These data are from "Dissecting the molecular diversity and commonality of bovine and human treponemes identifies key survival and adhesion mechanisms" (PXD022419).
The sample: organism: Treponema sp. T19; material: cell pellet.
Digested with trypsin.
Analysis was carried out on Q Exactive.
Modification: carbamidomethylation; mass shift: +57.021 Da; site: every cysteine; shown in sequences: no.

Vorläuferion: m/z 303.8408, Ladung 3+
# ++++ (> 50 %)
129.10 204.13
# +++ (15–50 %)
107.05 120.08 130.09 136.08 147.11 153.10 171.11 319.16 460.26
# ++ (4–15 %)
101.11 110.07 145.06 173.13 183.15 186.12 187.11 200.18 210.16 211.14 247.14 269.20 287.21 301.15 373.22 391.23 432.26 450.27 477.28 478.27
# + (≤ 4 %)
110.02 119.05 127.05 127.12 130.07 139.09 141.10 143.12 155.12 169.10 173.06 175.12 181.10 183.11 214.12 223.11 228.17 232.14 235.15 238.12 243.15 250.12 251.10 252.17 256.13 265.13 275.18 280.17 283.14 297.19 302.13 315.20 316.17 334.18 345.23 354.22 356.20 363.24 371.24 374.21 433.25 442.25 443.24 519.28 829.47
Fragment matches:
mz,ion
147.11,y(1) +K
204.13,y(2) +G
319.16,y(3) +D
519.28,y(5) +SI
228.17,b(2) +KV
391.23,b(3) +Y
478.27,b(4) +S
129.10,y(1)-H2O
130.09,y(1)-NH3
186.12,y(2)-H2O
187.11,y(2)-NH3
301.15,y(3)-H2O
302.13,y(3)-NH3
210.16,b(2)-H2O
211.14,b(2)-NH3
373.22,b(3)-H2O
460.26,b(4)-H2O
101.11,a(1)
200.18,a(2)
363.24,a(3)
450.27,a(4)
145.06,int(DG-CO)
173.06,int(DG)
223.11,int(YS-CO)
251.10,int(YS)
136.08,immonium Y
Rank 1: KVYSIDGK
Assignment confidence: firm, 99%
Modifications: none
Formula: C41H68N10O13
Monoisotopic mass: 908.4967 Da
Matched intensity: 68%
Protein match: Large ribosomal subunit protein uL4 (rplD, A0AA87NSG3)
Order not shown by the fragments: K1-V2